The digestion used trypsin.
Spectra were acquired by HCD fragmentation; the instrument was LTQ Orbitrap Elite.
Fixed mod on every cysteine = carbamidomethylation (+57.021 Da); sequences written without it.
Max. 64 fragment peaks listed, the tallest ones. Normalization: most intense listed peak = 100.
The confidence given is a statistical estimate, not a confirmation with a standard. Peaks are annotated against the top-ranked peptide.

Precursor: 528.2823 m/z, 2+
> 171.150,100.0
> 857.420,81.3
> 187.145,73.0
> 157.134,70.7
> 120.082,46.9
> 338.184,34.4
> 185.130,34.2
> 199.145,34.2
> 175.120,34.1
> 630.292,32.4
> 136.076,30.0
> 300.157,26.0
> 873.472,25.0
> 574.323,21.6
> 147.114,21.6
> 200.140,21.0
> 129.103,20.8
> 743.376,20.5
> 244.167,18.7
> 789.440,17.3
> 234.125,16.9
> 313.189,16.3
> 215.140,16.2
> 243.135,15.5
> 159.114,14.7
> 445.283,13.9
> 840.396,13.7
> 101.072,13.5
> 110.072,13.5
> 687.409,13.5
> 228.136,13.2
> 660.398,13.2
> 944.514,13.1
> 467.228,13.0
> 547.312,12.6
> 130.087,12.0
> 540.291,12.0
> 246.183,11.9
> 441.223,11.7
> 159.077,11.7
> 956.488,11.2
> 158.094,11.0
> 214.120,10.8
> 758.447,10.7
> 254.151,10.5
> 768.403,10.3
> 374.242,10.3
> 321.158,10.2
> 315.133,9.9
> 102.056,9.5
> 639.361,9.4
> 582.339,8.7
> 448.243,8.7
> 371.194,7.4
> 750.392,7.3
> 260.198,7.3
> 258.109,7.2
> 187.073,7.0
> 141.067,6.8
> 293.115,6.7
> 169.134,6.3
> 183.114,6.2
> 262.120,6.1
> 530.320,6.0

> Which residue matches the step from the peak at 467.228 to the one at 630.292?
Here the gap is 163.064, a match for tyrosine (Y) with its residue mass of 163.063.

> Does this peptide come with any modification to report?
No, nothing to report.

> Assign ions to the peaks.
102.056 = immonium E; 136.076 = immonium Y; 158.094 = y1-NH3; 171.150 = a2; 175.120 = y1; 199.145 = b2; 313.189 = b3; 321.158 = y2-NH3; 338.184 = y2; 467.228 = y3; 630.292 = y4; 743.376 = y5; 840.396 = y6-NH3; 857.420 = y6; 956.488 = y7

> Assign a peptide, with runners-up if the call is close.
VVNLYEYR
Probability: 99%
Next best: -

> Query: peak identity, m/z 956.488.
The peak at m/z 956.488 belongs to y7, i.e. the last 7 residues (VNLYEYR), charge 1+.

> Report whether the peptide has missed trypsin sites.
No missed sites.

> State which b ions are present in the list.
b2 and b3.

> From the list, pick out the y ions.
y1, y2, y3, y4, y5, y6 and y7.